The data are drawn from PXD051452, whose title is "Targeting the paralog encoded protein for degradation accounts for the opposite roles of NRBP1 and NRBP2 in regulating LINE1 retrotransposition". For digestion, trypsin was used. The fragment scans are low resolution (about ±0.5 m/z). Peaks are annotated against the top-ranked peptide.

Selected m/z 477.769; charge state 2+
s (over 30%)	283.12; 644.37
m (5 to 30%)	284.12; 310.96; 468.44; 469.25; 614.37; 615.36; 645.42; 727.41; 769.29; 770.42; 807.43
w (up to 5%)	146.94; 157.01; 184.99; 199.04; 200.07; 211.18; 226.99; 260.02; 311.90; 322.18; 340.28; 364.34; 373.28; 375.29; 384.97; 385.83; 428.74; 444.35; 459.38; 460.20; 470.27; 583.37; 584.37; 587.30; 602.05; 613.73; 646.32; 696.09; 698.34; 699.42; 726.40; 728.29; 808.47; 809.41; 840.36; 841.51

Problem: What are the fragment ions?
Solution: 644.37 y6, 283.12 a2, 310.96 b2, 645.42 y6 isotope, 807.43 y7, 340.28 a3

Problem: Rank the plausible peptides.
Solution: FYGE[Methyl]LALK [strong]

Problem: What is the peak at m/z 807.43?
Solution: The ion observed at m/z 807.43 is y7. It represents the last 7 residues (YGELALK), charge 1+.

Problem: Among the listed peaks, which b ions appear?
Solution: b2.